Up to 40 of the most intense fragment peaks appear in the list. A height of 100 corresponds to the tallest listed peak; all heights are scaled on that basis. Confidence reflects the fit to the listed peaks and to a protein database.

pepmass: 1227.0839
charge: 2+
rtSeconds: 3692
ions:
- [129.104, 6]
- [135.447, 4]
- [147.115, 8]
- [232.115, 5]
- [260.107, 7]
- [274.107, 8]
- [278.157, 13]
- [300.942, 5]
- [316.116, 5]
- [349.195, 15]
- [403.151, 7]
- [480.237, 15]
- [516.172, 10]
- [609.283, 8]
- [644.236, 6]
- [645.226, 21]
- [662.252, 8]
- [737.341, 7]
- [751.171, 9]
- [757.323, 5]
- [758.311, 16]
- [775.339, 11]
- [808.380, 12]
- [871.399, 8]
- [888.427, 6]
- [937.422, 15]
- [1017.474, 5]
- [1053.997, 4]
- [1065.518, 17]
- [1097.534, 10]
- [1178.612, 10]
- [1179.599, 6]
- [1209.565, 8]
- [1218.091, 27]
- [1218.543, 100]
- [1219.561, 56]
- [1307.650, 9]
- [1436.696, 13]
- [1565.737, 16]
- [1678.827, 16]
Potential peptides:
1. QMSGEEILEEEIKEAQEMAMK: confident
PTMs: none | Theoretical neutral mass: 2452.1172 Da | Explained intensity: 62% | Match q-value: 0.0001
Peak labels: [(147.115, "y1"), (278.157, "y2"), (349.195, "y3"), (480.237, "y4"), (609.283, "y5"), (737.341, "y6"), (808.380, "y7"), (937.422, "y8"), (1065.518, "y9"), (1178.612, "y10"), (1307.650, "y11"), (1436.696, "y12"), (1565.737, "y13"), (1678.827, "y14"), (1097.534, "y19++"), (260.107, "b2"), (662.252, "b6"), (775.339, "b7"), (888.427, "b8"), (1017.474, "b9"), (129.104, "y1-H2O"), (644.236, "b6-H2O"), (645.226, "b6-NH3"), (757.323, "b7-H2O"), (758.311, "b7-NH3"), (871.399, "b8-NH3"), (232.115, "a2"), (1218.091, "parent-H2O++"), (274.107, "internal SGE"), (316.116, "internal GEE"), (403.151, "internal SGEE")]

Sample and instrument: Experimental condition: material: bacterial cells; medium: meat simulation medium; time: exponential growth phase. The protease here was trypsin. Tandem mass spectra were obtained on Q Exactive HF-X by means of HCD fragmentation.